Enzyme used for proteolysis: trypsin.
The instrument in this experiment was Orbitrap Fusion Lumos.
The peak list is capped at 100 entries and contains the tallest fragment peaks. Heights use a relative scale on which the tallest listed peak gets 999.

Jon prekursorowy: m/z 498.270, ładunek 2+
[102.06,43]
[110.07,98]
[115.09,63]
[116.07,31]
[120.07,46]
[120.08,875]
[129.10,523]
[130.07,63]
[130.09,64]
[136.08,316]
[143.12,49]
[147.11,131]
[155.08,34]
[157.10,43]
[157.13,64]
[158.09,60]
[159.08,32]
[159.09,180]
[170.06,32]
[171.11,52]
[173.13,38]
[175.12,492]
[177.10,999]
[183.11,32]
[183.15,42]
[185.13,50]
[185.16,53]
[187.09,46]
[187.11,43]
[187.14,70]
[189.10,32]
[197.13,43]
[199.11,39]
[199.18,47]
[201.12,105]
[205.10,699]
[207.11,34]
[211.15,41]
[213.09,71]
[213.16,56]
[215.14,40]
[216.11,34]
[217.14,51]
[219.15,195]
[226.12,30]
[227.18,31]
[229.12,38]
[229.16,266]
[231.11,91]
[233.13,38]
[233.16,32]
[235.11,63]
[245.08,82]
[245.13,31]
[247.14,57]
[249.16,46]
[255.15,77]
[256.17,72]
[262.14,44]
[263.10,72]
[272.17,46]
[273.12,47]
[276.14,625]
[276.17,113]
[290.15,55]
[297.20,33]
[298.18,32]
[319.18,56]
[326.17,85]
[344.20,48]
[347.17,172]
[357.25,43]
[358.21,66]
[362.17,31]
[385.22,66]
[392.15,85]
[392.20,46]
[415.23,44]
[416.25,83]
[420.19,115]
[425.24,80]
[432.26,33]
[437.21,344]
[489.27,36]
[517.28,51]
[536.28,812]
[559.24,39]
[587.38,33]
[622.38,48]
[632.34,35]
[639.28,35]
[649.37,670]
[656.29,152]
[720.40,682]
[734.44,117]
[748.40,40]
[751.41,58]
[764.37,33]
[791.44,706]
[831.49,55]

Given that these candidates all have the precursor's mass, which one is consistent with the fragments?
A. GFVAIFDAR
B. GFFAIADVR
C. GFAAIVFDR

The answer is C. Match counts for b and y ions: 3 for A, 4 for B and 10 for C.

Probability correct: 99%
Fragment matches: y(1) (175.12), y(2) (290.15), y(3) (437.21), y(4) (536.28), y(5) (649.37), y(6) (720.40), y(7) (791.44), b(2) (205.10), b(3) (276.14), b(4) (347.17), y(1)-NH3 (158.09), y(2)-NH3 (273.12), y(3)-NH3 (420.19), y(5)-NH3 (632.34), b(2)-H2O (187.09), a(2) (177.10), a(4) (319.18), internal AI-CO (157.13), internal AI (185.13), internal IV-CO (185.16), internal IV (213.16), internal VF-CO (219.15), internal FD-CO (235.11), internal VF (247.14), internal AAI (256.17), internal FD (263.10), internal VFD (362.17), immonium F (120.08)